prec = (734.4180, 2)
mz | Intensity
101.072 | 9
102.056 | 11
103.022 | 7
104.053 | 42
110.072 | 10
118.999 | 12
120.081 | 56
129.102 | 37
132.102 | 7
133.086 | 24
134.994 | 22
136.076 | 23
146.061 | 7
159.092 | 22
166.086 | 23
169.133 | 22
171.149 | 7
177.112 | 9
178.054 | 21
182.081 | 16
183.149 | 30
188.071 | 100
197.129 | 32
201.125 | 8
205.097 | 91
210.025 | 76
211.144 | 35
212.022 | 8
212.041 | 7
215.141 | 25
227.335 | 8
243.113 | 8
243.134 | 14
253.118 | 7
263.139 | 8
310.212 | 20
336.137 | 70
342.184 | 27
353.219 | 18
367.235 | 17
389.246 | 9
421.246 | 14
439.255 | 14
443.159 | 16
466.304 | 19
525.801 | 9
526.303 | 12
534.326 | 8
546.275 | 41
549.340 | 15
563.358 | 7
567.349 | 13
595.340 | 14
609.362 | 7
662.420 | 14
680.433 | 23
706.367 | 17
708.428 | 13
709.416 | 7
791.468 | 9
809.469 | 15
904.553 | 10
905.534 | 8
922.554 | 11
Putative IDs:
  EIPVIGVTLPIMW [very high, 99%]
Modified residues: none
Precursor error: +0.5 ppm
Protein match: Nucleotide sugar transporter SLC35B4 (SLC35B4, Q969S0)
Residues: 228-240
Order not shown by the fragments: E1-I2, P3-V4, I5-G6, P10-I11
What each peak is:
- a1, 102.056
- immonium M, 104.053
- immonium W, 159.092
- y1, 205.097
- a2, 215.141
- b2, 243.134
- internal IPV, 310.212
- y2, 336.137
- internal PIM, 342.184
- internal PVIG, 367.235
- b4-H2O, 421.246
- b4, 439.255
- internal PVIGV, 466.304
- b5-H2O, 534.326
- y4, 546.275
- internal PVIGVT, 567.349
- b6, 609.362
- a7, 680.433
- b7, 708.428
- b8-H2O, 791.468
- b8, 809.469
- b9-H2O, 904.553
- b9, 922.554

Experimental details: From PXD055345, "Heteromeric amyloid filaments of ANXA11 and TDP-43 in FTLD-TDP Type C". Species sampled: Homo sapiens. Conditions of this sample: material: prefrontal cortex, sarkosyl-insoluble filament extract; clinical group: FTLD-TDP type C; extract: sarkosyl-insoluble, chymotrypsin digest; fraction: 3. Proteins were digested with chymotrypsin. Fragmentation was carried out by HCD, with Q Exactive Plus as the instrument.